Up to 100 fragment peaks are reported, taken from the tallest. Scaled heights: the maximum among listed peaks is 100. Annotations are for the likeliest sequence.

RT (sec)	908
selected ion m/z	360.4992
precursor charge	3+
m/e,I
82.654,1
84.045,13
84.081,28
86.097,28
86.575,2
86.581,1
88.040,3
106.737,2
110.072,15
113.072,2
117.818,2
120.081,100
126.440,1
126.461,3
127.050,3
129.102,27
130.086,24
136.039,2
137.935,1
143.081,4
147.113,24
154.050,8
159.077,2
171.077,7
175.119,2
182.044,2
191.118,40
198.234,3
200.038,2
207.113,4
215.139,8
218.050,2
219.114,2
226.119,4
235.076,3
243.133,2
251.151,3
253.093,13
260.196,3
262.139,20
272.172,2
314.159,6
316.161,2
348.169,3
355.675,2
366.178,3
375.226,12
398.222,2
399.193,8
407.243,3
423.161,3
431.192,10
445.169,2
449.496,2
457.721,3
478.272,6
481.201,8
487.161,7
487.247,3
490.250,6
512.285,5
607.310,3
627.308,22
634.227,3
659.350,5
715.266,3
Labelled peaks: 147.113 [y1]; 262.139 [y2]; 375.226 [y3]; 490.250 [y4]; 627.308 [y5]; 314.159 [y5²⁺]; 431.192 [y7²⁺]; 219.114 [b2]; 129.102 [y1-H2O]; 130.086 [y1-NH3]; 399.193 [y7-CH4SO²⁺]; 191.118 [a2]; 235.076 [int. SM[Oxidation]]; 253.093 [int. HD]; 366.178 [int. HDI]; 481.201 [int. HDID]; 487.161 [int. SM[Oxidation]HD]; 84.081 [imm K-NH3]; 86.097 [imm L/I]; 88.040 [imm D]; 110.072 [imm H]; 120.081 [imm F]
Top candidate: AFSM[Oxidation]HDIDK
Confidence: 99%
Error: +0.4 ppm
From protein: Arginase (SMACR_03556, A0A8S9A3X1)
Taxon: Sordaria macrospora

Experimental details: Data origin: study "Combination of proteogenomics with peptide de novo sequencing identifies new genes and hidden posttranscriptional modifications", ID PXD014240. Sample: Sordaria macrospora. Conditions of this sample: strain: R19027 (wild type); genotype: wild type; genome: PRJNA391581; material: mycelium; time: 7 days; medium: BMM liquid medium; method: trypsin digestion, pH 8. Peptides were produced with trypsin as the protease.